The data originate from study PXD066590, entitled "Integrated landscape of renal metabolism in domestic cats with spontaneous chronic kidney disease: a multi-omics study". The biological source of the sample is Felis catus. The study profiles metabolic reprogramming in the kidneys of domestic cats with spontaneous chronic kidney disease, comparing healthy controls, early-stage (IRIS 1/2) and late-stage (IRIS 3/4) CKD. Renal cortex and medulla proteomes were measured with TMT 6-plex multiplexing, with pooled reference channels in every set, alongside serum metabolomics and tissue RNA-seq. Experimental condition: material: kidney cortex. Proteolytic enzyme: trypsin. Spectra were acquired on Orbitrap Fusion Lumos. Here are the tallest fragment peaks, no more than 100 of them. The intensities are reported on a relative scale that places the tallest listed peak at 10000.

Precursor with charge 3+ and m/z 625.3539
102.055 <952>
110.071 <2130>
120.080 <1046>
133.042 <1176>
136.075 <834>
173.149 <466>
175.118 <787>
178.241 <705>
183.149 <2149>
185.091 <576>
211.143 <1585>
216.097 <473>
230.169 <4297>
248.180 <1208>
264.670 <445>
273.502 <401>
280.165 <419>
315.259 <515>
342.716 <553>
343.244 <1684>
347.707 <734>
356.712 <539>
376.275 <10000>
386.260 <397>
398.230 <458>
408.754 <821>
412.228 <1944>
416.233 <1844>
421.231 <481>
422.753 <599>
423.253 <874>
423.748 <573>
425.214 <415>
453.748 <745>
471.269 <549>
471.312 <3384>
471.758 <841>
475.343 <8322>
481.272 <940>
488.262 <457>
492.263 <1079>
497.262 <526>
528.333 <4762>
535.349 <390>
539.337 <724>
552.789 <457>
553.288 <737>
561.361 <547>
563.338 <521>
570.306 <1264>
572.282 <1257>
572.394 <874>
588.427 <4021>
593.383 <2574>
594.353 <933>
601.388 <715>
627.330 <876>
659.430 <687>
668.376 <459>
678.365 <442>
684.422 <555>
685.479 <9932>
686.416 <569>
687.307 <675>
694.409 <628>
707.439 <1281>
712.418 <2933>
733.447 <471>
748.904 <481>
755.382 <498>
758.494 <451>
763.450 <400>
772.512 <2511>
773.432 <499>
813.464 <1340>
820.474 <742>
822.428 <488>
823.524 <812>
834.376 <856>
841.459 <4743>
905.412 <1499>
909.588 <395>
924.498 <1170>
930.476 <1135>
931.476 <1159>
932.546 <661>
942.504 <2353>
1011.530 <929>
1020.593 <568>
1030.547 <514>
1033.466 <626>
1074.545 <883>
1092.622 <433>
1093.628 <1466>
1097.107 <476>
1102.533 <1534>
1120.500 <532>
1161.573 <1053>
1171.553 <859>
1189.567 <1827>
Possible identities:
  [TMT6plex]-LQGPSETC[Carbamidomethyl]SPLVK[TMT6plex] | 99%
PTMs: a TMT 6/10/11-plex tag on the N-terminus, carbamidomethylation on C8 and a TMT 6/10/11-plex tag on K13 | Molecular formula: C76[13C]8H142N18[15N]2O25S | Theoretical neutral mass: 1873.0385 Da | Share of listed intensity explained: 58% | Backbone bonds with an ion: 10 of 12 | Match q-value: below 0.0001 | Taxon: Felis catus | Stretches of unproven order: L1-Q2, P4-S5
Fragment matches: 376.28: y1; 685.48: y4; 475.34: y2; 528.33: b3; 841.46: b6; 230.17: whole tag; 588.43: y3; 471.31: b2; 712.42: b5; 772.51: y5; 942.50: b7; 183.15: internal PL-28; 1189.57: b9; 343.24: y4^2; 211.14: internal PL; 1102.53: b8; 813.46: a6; 133.04: immonium C(cam); 924.50: b7-18; 1161.57: a9; 102.06: immonium E; 1074.55: a8; 1171.55: b9-18; 932.55: y6; 694.41: b5-18; 185.09: internal PS; 684.42: a5; 315.26: a1